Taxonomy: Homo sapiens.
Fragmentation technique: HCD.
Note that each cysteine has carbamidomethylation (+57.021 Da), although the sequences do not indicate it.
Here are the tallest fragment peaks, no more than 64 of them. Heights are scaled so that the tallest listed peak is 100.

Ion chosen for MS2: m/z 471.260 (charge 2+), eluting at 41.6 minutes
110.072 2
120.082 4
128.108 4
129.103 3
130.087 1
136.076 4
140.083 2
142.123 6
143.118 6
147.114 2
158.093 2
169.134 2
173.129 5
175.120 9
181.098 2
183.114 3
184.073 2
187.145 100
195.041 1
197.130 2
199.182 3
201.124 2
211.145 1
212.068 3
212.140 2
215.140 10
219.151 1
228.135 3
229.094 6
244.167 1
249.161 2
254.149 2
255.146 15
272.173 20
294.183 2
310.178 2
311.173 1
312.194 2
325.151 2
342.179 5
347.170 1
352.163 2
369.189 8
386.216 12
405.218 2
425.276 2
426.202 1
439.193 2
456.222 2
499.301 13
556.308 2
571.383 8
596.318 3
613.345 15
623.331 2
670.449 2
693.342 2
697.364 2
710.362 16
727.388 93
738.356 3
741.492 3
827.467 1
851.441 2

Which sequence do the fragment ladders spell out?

The precursor at m/z 471.260 with charge 2+ has a neutral mass of 940.505 Da.

Starting from water plus a proton (19.018), the y series reads from the C-terminus:
y1 175.120: +156.102 = R
y2 272.173: +97.053 = P
y3 386.216: +114.043 = N
y4 499.301: +113.085 = L/I
y5 613.345: +114.044 = N
y6 727.388: +114.043 = N
The gap from the last y ion to the whole peptide (MH+) is 214.12, which corresponds to a gap (could be L/I + T, in either order)

Start at 1.007 (a proton) and follow the b series from the N-terminus:
b2 215.140: +214.133 = a gap (could be L/I + T, in either order)
b? 556.308: +341.168 = residues not identified by this step
From the last b ion to the whole peptide (MH+ - H2O): 367.19 = residues not identified by this step

So far the sequence reads <gap 214.133>NNLNPR, with masses in place of the unread parts. L = Leu or Ile.

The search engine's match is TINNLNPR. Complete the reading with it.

- TI: calculated 214.132, observed 214.133
Calculated mass 940.509 Da; observed 940.505 Da.

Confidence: good, 90%
Peak assignments: y1-17 158.093 | y1 175.120 | a2 187.145 | b2-18 197.130 | b2 215.140 | IN internal 228.135 | NN internal 229.094 | y2-17 255.146 | y2 272.173 | b3-18 311.173 | INN internal 342.179 | y3-17 369.189 | y3 386.216 | b4-17 426.202 | NNLN internal 456.222 | y4 499.301 | b5 556.308 | y5-17 596.318 | y5 613.345 | y6-17 710.362 | y6 727.388